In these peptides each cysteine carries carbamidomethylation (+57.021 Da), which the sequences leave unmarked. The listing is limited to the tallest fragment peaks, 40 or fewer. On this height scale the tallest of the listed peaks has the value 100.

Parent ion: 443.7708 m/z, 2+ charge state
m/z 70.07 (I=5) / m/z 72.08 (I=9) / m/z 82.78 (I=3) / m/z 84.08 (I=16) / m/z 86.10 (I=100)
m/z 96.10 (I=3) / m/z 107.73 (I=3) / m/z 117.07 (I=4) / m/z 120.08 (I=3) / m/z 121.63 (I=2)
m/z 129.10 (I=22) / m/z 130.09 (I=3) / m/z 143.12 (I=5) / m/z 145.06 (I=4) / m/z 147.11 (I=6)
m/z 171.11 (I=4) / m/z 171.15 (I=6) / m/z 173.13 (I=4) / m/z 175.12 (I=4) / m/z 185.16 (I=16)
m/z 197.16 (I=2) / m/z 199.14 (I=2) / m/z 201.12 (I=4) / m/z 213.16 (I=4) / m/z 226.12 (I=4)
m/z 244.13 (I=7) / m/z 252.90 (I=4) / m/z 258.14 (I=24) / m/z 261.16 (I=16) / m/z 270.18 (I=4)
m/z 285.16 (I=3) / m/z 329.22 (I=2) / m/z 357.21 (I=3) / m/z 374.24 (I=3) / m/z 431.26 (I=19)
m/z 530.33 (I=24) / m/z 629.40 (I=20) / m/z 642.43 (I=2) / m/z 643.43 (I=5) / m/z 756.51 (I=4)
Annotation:
147.11,y1 +K
261.16,y2 +N
374.24,y3 +L
431.26,y4 +G
530.33,y5 +V
629.40,y6 +V
145.06,b2 +SG
258.14,b3 +I
357.21,b4 +V
129.10,y1-H2O
130.09,y1-NH3
244.13,y2-NH3
117.07,a2
329.22,a4
143.12,GI-CO internal
171.11,GI internal
171.15,VV-CO internal
185.16,IV-CO internal
199.14,VV internal
213.16,IV internal
270.18,GIV internal
285.16,GLN internal
72.08,V immonium
84.08,K-NH3 immonium
86.10,L/I immonium
Possible identities:
1) SGIVVGLNK - confident
Mods: none | Formula: C39H71N11O12 | Calculated monoisotopic mass: 885.5284 Da | Explained intensity: 86% | Bond coverage: 7 of 8 | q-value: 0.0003

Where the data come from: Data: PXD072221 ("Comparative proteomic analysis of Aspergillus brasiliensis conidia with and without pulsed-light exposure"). The sample under study is from Aspergillus brasiliensis CBS 101740. Experimental condition: strain: CBS 101740; material: conidia; treatment: pulsed light; dose: 1.24 J/cm2. The proteins underwent trypsin digestion. Spectra were acquired on Q Exactive HF.